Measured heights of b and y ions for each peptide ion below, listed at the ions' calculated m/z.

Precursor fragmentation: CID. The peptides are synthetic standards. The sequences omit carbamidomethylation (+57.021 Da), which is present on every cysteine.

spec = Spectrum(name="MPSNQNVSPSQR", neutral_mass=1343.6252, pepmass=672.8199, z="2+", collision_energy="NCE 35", productMz=np.array([229.101, 303.178, 316.133, 390.210, 430.175, 487.262, 515.257, 558.234, 574.294, 607.300, 771.345, 787.406, 858.377, 915.464, 1029.507, 1042.462, 1116.539, 1170.521, 1213.592]), int=np.array([1, 2, 5, 3, 5, 57, 3, 15, 100, 61, 17, 27, 12, 10, 8, 2, 14, 1, 4]), annotation=["b2", "y2", "b3", "y3", "b4", "y4", "y9^2+", "b5", "y5", "y11^2+", "b7", "y7", "b8", "y8", "y9", "b10", "y10", "b11", "y11"])

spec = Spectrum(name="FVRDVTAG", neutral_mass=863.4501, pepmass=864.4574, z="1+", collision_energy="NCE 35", productMz=np.array([247.144, 403.245, 462.219, 518.272, 617.341, 618.321, 717.389, 718.388, 789.425]), int=np.array([6, 49, 2, 98, 16, 36, 28, 32, 100]), annotation=["b2", "b3", "y5", "b4", "b5", "y6", "y7", "b6", "b7"])

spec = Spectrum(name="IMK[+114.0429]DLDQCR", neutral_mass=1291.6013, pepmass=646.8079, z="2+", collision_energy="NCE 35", productMz=np.array([245.132, 335.150, 358.194, 463.208, 487.270, 524.746, 559.752, 578.235, 590.266, 602.297, 691.319, 715.381, 806.346, 830.408, 958.466, 1048.484, 1118.497]), int=np.array([3, 10, 6, 30, 35, 100, 1, 29, 57, 15, 21, 11, 57, 16, 6, 25, 4]), annotation=["b2", "y2", "b5^2+", "y3", "b3", "y7^2+", "b8^2+", "y4", "y8^2+", "b4", "y5", "b5", "y6", "b6", "b7", "y7", "b8"])

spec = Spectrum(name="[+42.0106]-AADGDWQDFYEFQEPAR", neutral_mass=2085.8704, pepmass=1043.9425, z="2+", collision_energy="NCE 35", productMz=np.array([343.209, 357.140, 472.251, 600.310, 658.247, 747.378, 786.305, 808.362, 865.876, 876.421, 894.387, 901.332, 951.900, 987.419, 1048.401, 1186.553, 1211.464, 1301.580, 1340.507, 1429.638, 1487.575, 1615.718, 1744.676, 1912.766]), int=np.array([41, 1, 60, 32, 29, 100, 5, 9, 2, 88, 7, 16, 13, 44, 25, 18, 47, 32, 23, 15, 22, 15, 30, 2]), annotation=["y3", "b4", "y4", "y5", "b6", "y6", "b7", "y12^2+", "y13^2+", "y7", "y14^2+", "b8", "y15^2+", "y16^2+", "b9", "y9", "b10", "y10", "b11", "y11", "b12", "y12", "b14", "b16"])

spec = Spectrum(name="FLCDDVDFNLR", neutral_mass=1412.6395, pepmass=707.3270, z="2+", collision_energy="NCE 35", productMz=np.array([261.160, 288.203, 402.246, 421.190, 536.217, 549.314, 577.251, 633.793, 651.244, 664.341, 750.313, 763.410, 865.340, 878.437, 993.464, 1012.408, 1126.451, 1153.494, 1239.535]), int=np.array([10, 5, 13, 17, 8, 24, 100, 13, 11, 52, 15, 21, 13, 23, 44, 6, 3, 66, 4]), annotation=["b2", "y2", "y3", "b3", "b4", "y4", "y9^2+", "y10^2+", "b5", "y5", "b6", "y6", "b7", "y7", "y8", "b8", "b9", "y9", "b10"])

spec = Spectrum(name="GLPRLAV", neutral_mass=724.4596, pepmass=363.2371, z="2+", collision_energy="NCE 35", productMz=np.array([118.086, 171.113, 278.184, 304.698, 537.351, 555.361, 608.388]), int=np.array([3, 29, 100, 11, 2, 86, 15]), annotation=["y1", "b2", "y5^2+", "b6^2+", "b5", "y5", "b6"])

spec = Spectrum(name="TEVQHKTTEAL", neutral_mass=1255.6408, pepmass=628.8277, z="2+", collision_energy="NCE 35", productMz=np.array([203.139, 231.098, 330.166, 332.182, 400.219, 412.717, 433.229, 458.225, 463.241, 513.783, 527.762, 534.277, 563.280, 578.304, 595.283, 662.372, 723.378, 799.431, 824.426, 925.474, 927.489, 1026.558, 1054.516, 1125.553]), int=np.array([18, 40, 12, 3, 4, 4, 2, 6, 4, 71, 55, 4, 100, 5, 18, 25, 13, 48, 15, 7, 11, 13, 8, 2]), annotation=["y2", "b2", "b3", "y3", "y7^2+", "b7^2+", "y4", "b4", "b8^2+", "y9^2+", "b9^2+", "y5", "b10^2+", "y10^2+", "b5", "y6", "b6", "y7", "b7", "b8", "y8", "y9", "b9", "b10"])

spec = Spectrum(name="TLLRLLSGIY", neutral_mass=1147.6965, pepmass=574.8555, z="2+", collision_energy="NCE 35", productMz=np.array([182.081, 215.139, 295.165, 328.223, 352.187, 411.248, 427.777, 439.219, 467.790, 484.324, 524.332, 552.303, 597.408, 665.387, 710.492, 797.524, 821.488, 854.546, 934.572, 967.630]), int=np.array([17, 5, 5, 2, 8, 6, 25, 35, 3, 100, 2, 23, 4, 3, 72, 34, 5, 38, 19, 95]), annotation=["y1", "b2", "y2", "b3", "y3", "y7^2+", "b8^2+", "y4", "y8^2+", "b4", "y9^2+", "y5", "b5", "y6", "b6", "b7", "y7", "b8", "y8", "b9"])

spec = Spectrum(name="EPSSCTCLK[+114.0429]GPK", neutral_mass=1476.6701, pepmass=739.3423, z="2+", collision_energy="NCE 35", productMz=np.array([244.166, 301.187, 314.135, 539.263, 543.325, 561.197, 582.779, 617.763, 626.295, 656.409, 662.245, 666.290, 674.821, 816.440, 917.487, 935.360, 1077.518, 1164.550, 1177.498, 1234.519, 1251.582, 1331.572]), int=np.array([8, 100, 1, 19, 46, 3, 41, 14, 90, 21, 2, 6, 50, 38, 67, 2, 24, 5, 12, 1, 6, 4]), annotation=["y2", "y3", "b3", "y8^2+", "y4", "b5", "y9^2+", "b10^2+", "y10^2+", "y5", "b6", "b11^2+", "y11^2+", "y6", "y7", "b8", "y8", "y9", "b9", "b10", "y10", "b11"])

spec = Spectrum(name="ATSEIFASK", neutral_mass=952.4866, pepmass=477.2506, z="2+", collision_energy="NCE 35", productMz=np.array([147.113, 173.092, 234.145, 305.182, 389.167, 391.208, 441.732, 452.250, 502.251, 565.334, 649.319, 694.377, 720.356, 781.409, 807.388, 882.457]), int=np.array([2, 21, 6, 10, 6, 20, 7, 24, 10, 19, 6, 10, 4, 100, 4, 2]), annotation=["y1", "b2", "y2", "y3", "b4", "y7^2+", "y8^2+", "y4", "b5", "y5", "b6", "y6", "b7", "y7", "b8", "y8"])